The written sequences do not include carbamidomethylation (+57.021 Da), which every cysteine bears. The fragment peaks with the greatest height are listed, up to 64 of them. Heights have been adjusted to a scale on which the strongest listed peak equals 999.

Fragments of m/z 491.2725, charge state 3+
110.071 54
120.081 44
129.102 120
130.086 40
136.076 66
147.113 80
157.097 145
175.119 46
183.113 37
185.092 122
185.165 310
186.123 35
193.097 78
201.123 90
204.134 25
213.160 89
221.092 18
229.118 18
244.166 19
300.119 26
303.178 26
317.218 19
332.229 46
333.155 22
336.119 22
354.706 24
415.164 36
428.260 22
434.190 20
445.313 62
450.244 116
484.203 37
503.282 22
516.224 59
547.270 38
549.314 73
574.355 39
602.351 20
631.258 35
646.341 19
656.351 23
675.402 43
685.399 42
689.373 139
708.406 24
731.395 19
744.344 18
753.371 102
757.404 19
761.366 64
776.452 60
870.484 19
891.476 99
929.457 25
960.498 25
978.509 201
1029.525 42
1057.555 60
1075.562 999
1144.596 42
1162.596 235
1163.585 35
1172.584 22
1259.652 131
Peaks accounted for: y1 (147.113), y3 (332.229), y4 (445.313), y5 (574.355), y6 (675.402), y7 (776.452), y8 (891.476), y9 (978.509), y10 (1075.562), y11 (1162.596), y12 (1259.652), b2 (213.160), y1-18 (129.102), y1-17 (130.086), y9-18 (960.498), y10-18 (1057.555), a2 (185.165), int(PS-28) (157.097), int(PS) (185.092), int(GK) (186.123), int(PSD) (300.119), int(PSPSD) (484.203), int(PSDTTE) (631.258)
Peptide: VIPSPSDTTEIGKK (0.98)
Mods: none; Molecular formula: C64H110N16O23; Precursor error: +1.8 ppm; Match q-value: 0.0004; Precursor neutral mass: 1470.796 Da; Residues whose order the peaks leave open: V1-I2, G12-K13
Probable second peptide in the scan: RPM(+15.99)DPQEVADGLK, 3+, precursor 491.25. Ions: y3 (317.218), y5 (503.282), b4 (516.224), y6 (602.351), y7 (731.395)

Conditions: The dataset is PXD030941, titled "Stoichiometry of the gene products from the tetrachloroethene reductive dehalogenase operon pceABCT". Proteolysis was carried out with trypsin. For these measurements the instrument was Orbitrap Exploris 480.